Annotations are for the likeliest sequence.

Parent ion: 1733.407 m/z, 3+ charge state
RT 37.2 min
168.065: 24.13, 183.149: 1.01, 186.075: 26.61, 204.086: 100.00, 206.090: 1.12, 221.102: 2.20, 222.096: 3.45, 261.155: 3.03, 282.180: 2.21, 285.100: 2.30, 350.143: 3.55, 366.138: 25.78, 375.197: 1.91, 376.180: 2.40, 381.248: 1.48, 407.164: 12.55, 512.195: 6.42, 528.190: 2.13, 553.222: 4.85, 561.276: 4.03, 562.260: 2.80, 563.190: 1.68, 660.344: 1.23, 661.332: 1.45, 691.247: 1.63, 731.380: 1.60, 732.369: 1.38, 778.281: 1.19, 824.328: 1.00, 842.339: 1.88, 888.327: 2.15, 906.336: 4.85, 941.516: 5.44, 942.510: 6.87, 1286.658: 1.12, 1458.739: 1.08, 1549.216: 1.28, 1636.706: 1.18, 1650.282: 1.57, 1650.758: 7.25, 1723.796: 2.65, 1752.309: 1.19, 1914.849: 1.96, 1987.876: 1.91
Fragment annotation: nothing assigned
Possible identities: no reliable match

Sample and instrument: Digestion of the proteins employed trypsin. Frag. method: HCD.